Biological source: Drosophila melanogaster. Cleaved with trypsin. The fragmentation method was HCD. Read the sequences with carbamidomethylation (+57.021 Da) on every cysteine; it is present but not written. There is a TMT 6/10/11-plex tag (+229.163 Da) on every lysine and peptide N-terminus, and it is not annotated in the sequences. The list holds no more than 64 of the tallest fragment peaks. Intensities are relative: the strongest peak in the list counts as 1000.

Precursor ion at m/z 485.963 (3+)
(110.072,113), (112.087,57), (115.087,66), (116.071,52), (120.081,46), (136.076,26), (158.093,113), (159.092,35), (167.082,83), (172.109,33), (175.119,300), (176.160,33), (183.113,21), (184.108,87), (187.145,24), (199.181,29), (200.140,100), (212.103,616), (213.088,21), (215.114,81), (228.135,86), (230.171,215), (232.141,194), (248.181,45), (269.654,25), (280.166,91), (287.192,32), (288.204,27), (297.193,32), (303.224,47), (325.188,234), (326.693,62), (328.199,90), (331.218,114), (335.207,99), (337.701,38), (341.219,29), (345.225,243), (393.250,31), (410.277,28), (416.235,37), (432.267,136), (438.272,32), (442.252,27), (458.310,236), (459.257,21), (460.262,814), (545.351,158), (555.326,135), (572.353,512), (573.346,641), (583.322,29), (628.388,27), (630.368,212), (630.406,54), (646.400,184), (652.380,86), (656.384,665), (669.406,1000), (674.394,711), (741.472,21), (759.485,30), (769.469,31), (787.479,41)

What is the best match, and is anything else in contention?
TELTIPNILGR (99%)

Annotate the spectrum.
m/z 112.087: immonium R-NH3
m/z 158.093: y1-NH3
m/z 175.119: y1
m/z 184.108: int PN-CO
m/z 200.140: int NI-CO
m/z 212.103: int PN
m/z 215.114: y2-NH3
m/z 228.135: int NI
m/z 230.171: whole tag
m/z 232.141: y2
m/z 303.224: a1
m/z 325.188: int IPN
m/z 326.693: y6-NH3(2+)
m/z 328.199: y3-NH3
m/z 331.218: b1
m/z 335.207: y6(2+)
m/z 341.219: int NIL
m/z 345.225: y3
m/z 432.267: a2
m/z 438.272: int IPNI
m/z 442.252: b2-H2O
m/z 458.310: y4
m/z 460.262: b2
m/z 545.351: a3
m/z 572.353: y5
m/z 573.346: b3
m/z 646.400: a4
m/z 652.380: y6-NH3
m/z 656.384: b4-H2O
m/z 669.406: y6
m/z 674.394: b4
m/z 759.485: a5
m/z 769.469: b5-H2O
m/z 787.479: b5

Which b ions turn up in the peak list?
b1, b2, b3, b4 and b5.